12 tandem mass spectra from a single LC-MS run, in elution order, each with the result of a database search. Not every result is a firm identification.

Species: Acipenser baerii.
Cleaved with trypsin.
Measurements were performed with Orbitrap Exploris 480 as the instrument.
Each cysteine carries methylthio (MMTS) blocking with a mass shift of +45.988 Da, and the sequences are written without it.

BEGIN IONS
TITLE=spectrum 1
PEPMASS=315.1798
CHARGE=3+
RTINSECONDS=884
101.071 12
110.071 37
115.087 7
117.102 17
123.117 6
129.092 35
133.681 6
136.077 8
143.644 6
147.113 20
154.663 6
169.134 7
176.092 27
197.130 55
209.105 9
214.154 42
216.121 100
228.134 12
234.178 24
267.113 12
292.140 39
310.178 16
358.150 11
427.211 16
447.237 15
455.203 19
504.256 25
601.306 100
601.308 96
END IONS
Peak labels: imm(Q) (101.07) | imm(H) (110.07) | imm(Y) (136.08) | y1 (147.11) | b2 (228.13) | int. PGH (292.14) | y2 (310.18) | int. GHY (358.15) | y3 (447.24) | int. PGHY (455.20) | y4 (504.26) | y5 (601.31)
Interpretation: VQLPGHYK isolated at M+2
Assignment confidence: confident, 99%

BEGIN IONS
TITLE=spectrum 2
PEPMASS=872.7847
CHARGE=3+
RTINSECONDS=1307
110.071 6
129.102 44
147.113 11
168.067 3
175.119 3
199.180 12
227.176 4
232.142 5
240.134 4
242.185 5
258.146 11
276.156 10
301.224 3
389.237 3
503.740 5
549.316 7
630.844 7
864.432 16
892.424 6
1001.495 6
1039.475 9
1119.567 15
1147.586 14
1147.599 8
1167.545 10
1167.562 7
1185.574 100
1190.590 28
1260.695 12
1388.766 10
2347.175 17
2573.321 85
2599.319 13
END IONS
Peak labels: imm(H) (110.07) | y1-H2O (129.10) | y1 (147.11) | a2 (199.18) | b2 (227.18) | int. LK (242.19) | y2-H2O (258.15) | y2 (276.16) | y3 (389.24) | b8++ (503.74) | b5 (549.32) | y8 (864.43) | y9 (1001.50) | b9 (1119.57) | y11-H2O (1167.56) | y11 (1185.57) | b10 (1190.59)
Interpretation: IIGQHHCK[Carbamyl]IALKPSHSSEATIEK
Assignment confidence: likely, 80%
Other contenders: IIGQHHCKIALK[Carbamyl]PSHSSEATIEK (unlikely, 5%)

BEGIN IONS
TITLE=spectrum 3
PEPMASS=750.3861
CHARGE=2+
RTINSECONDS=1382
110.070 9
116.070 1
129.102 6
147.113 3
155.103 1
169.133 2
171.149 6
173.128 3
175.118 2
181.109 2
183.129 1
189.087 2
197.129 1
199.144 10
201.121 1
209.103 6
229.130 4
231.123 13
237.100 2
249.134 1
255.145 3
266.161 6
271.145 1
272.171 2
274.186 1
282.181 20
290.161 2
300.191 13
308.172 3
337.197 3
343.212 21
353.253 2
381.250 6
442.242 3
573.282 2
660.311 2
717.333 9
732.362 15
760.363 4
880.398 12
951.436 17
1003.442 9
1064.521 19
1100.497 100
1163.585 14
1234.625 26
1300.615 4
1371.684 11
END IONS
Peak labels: int. VP-CO (169.13) | a2 (171.15) | int. VT-CO (173.13) | y1 (175.12) | int. VP (197.13) | b2 (199.14) | int. VT (201.12) | y2-NH3 (229.13) | b3-H2O (282.18) | b3 (300.19) | b4-H2O (381.25) | y7 (760.36) | y10 (1003.44) | y11 (1100.50) | y13 (1300.62)
Interpretation: VVTVPGGEGNDEVAR isolated at M+1
Assignment confidence: probable, 85%

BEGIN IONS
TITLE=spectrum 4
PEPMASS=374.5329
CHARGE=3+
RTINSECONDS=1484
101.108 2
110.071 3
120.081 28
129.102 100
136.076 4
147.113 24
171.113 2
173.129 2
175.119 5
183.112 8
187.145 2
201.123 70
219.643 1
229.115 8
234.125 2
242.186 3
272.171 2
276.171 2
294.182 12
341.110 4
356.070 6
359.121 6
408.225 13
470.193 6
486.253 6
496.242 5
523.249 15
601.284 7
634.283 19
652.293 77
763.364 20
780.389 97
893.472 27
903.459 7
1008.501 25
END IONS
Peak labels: imm(K) (101.11) | imm(F) (120.08) | y1-H2O (129.10) | y1 (147.11) | a2 (201.12) | b2 (229.12) | int. LK (242.19) | y2-H2O (276.17) | y2 (294.18) | int. EN[Deamidated]N-H2O (341.11) | int. EN[Deamidated]N (359.12) | y3 (408.23) | int. DLKE (486.25) | y8-NH3++ (496.24) | y4 (523.25) | y5-H2O (634.28) | y5 (652.29) | y6-NH3 (763.36) | y6 (780.39) | y7 (893.47) | y8 (1008.50)
Interpretation: IDLKEN[Deamidated]NFK
Assignment confidence: probable, 95%

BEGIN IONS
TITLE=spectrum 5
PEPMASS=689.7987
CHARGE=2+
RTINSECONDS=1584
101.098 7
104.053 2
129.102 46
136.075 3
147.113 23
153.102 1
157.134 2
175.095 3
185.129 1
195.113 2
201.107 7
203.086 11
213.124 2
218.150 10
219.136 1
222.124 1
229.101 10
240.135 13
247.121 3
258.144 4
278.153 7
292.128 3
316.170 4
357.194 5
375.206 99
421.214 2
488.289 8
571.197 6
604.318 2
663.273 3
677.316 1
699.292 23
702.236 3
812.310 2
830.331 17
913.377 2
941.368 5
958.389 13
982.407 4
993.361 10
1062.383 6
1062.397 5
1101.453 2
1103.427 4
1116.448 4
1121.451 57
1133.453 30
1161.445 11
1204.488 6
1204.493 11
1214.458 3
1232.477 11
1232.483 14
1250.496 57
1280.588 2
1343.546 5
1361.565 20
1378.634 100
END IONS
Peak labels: none made
Interpretation: none found

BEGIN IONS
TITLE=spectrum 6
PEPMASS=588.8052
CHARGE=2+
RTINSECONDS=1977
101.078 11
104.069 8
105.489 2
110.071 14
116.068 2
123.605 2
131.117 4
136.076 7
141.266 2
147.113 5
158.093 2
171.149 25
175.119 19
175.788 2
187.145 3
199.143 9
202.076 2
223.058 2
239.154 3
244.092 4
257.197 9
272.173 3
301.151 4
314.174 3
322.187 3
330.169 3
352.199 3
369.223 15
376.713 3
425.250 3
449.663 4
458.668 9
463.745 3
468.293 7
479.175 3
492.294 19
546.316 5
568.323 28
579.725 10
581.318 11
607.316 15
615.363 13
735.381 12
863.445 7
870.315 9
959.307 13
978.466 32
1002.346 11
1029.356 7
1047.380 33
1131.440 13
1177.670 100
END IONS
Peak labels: y1-NH3 (158.09) | a2 (171.15) | y1 (175.12) | b2 (199.14) | b3 (314.17) | y2 (322.19) | y4 (492.29) | y5 (607.32) | y6 (735.38) | y7 (863.45) | y8 (978.47)
Interpretation: VVDQQN[Deamidated]GLFR
Assignment confidence: confident, 99%

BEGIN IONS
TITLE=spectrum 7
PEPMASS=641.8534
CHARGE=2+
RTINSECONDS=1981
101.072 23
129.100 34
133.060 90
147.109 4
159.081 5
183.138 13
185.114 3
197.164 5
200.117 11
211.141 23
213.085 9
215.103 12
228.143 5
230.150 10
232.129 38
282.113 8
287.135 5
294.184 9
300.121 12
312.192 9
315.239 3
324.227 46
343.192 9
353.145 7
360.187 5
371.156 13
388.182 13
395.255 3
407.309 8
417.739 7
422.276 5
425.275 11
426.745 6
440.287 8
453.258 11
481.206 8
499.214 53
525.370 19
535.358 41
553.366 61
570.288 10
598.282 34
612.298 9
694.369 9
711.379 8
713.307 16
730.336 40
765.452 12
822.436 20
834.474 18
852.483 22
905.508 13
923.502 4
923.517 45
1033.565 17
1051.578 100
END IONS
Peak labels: imm(Q) (101.07) | y1 (133.06) | int. PD (213.09) | y2-NH3 (215.10) | b2 (230.15) | y2 (232.13) | int. SAQ (287.14) | int. PDS (300.12) | int. TPL (312.19) | int. PLL (324.23) | y3 (360.19) | int. PDSA (371.16) | b8-H2O++ (417.74) | b4-H2O (422.28) | int. TPLL (425.28) | b8++ (426.75) | b4 (440.29) | b9-H2O++ (453.26) | int. PDSAQ (499.21) | b5-H2O (535.36) | b5 (553.37) | int. PDSAQV (598.28) | y7-NH3 (713.31) | y7 (730.34) | b7 (765.45) | b8-H2O (834.47) | b8 (852.48) | b9-H2O (905.51) | b9 (923.52) | b10-H2O (1033.57) | b10 (1051.58)
Interpretation: KTPLLPDSAQVN
Assignment confidence: possible, 50%
Other contenders: KTPILPDSAQVN (possible, 50%)

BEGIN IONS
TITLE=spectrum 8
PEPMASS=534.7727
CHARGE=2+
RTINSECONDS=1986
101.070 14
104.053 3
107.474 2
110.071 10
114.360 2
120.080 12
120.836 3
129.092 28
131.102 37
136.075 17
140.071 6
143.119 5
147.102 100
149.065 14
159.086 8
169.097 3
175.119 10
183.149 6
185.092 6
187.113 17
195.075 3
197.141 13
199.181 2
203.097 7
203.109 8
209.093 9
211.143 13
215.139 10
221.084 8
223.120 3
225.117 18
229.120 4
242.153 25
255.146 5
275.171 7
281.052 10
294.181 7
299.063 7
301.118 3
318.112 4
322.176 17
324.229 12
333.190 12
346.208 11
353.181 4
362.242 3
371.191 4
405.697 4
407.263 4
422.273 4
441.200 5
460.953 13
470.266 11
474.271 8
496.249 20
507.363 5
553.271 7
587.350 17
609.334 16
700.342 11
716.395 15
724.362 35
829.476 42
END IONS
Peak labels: imm(Y) (136.08) | y1 (175.12) | y3 (333.19) | b4-H2O (441.20) | y4 (496.25) | y5 (609.33) | y6 (724.36)
Interpretation: ETIDIYGTR isolated at M+1
Assignment confidence: confident, 99%

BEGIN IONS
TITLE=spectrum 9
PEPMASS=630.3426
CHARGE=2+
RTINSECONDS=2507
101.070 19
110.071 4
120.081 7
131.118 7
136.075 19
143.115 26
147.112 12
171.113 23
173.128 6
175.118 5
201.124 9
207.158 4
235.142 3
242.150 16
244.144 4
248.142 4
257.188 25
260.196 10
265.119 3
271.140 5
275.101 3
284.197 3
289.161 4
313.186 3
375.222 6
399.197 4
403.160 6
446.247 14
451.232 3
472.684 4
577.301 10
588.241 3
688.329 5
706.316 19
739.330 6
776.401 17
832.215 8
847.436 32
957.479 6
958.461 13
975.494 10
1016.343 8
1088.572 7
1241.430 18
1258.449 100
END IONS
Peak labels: imm(Q) (101.07) | y1 (147.11) | b2 (171.11) | y2 (260.20) | int. QAA (271.14) | b3 (284.20) | int. LQA (313.19) | y3 (375.22) | int. QAAQ (399.20) | y5 (577.30) | y6-NH3 (688.33) | y7 (776.40) | y8 (847.44) | y9-H2O (957.48) | y9-NH3 (958.46) | y9 (975.49) | y10 (1088.57)
Interpretation: AVLQAAQMADLK isolated at M+1
Assignment confidence: confident, 99%

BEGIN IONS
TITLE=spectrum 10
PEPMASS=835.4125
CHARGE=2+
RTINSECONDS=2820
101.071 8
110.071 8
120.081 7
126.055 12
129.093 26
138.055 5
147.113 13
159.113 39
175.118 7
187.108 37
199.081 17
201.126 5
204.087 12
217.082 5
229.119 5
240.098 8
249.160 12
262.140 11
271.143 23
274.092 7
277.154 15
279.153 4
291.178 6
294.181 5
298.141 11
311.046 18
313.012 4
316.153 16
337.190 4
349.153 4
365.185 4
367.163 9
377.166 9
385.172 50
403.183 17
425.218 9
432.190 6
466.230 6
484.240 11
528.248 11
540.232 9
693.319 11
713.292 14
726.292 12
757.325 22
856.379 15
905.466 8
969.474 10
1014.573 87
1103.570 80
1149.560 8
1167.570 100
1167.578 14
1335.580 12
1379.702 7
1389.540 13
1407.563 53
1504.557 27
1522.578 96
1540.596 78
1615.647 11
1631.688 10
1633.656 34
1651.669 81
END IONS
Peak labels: y1 (147.11) | a2 (159.11) | b2 (187.11) | y2-NH3 (201.13) | b3-H2O (298.14) | b3 (316.15) | y3 (365.19) | b4-H2O (385.17) | b4 (403.18) | b5-H2O (484.24) | y4 (528.25) | y6-CH4SO (693.32) | y6 (757.33) | y7 (856.38) | y8 (969.47) | y10-CH4SO (1103.57) | y10-H2O (1149.56) | y10 (1167.57)
Interpretation: SVESVPTLVNDYM[Oxidation]AK isolated at M+1
Assignment confidence: confident, 99%

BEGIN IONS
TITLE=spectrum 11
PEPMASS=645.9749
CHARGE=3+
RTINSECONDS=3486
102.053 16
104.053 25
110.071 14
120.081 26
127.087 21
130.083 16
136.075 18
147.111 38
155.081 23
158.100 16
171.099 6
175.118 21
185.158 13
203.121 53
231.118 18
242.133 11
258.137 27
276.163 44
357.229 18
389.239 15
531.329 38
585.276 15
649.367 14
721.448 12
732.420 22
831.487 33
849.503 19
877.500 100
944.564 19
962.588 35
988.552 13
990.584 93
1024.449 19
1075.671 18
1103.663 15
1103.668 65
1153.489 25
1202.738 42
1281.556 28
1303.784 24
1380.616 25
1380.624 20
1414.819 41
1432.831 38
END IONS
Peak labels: imm(E) (102.05) | imm(M) (104.05) | imm(H) (110.07) | imm(F) (120.08) | imm(Y) (136.08) | y1 (175.12) | a2 (203.12) | b2 (231.12) | y2 (276.16) | y5 (585.28) | y8 (1024.45) | y9 (1153.49) | y10 (1281.56) | y11 (1380.62)
Interpretation: MVNPIVQEYFEHGDTR isolated at M+1
Assignment confidence: confident, 98%

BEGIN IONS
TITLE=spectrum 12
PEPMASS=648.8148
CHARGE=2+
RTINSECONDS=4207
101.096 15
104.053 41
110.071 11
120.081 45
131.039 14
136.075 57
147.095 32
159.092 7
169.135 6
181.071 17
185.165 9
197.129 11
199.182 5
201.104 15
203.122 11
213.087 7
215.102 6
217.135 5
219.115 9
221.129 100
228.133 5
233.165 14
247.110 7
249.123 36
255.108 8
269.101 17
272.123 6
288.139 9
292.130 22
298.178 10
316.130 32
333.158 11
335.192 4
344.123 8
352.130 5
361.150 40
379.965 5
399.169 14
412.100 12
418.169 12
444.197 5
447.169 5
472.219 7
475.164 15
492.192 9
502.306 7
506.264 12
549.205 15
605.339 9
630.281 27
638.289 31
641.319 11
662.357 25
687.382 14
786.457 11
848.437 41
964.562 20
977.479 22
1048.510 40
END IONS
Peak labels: imm(M) (104.05) | imm(F) (120.08) | imm(W) (159.09) | a2 (221.13) | b2 (249.12) | int. GVD (272.12) | int. EWGV (472.22) | y4 (506.26) | y5 (605.34) | y6 (662.36) | y7 (848.44) | y8 (977.48) | y9 (1048.51)
Interpretation: TFAEWGVDMLK
Assignment confidence: confident, 99%